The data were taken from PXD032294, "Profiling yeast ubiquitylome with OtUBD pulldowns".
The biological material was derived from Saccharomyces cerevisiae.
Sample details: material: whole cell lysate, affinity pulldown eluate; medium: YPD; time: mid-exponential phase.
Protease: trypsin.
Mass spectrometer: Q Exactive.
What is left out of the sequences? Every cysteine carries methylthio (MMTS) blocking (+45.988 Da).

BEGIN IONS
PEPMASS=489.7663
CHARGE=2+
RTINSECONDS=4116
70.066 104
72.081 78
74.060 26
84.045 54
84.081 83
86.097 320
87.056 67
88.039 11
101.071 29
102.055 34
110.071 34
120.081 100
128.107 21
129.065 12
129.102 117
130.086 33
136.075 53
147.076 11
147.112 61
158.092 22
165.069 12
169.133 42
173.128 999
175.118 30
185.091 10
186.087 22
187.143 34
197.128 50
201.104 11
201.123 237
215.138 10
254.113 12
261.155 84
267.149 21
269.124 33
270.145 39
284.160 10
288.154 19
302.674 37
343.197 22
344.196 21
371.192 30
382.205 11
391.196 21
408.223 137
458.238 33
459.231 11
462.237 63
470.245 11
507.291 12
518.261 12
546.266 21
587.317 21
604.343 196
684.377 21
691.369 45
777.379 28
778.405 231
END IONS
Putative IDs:
- SLSSPVFNK	confident
PTMs: none
Molecular formula: C44H71N11O14
Calculated monoisotopic mass: 977.5182 Da
Precursor mass error: -0.2 ppm
Intensity explained: 82%
Cleavages seen: 7 of 8
Interpreted peaks: imm P (70.066), imm V (72.081), imm K-NH3 (84.081), imm L/I (86.097), imm N (87.056), imm F (120.081), y1-H2O (129.102), y1-NH3 (130.086), y1 (147.112), int PV-CO (169.133), a2 (173.128), int SP (185.091), int PV (197.128), b2 (201.123), y2 (261.155), b3-H2O (270.145), int SPV (284.160), b3 (288.154), y5++ (302.674), int PVF (344.196), int SSPV (371.192), y3-NH3 (391.196), y3 (408.223), int PVFN (458.238), y4 (507.291), y5-NH3 (587.317), y5 (604.343), y6 (691.369), y7 (778.405)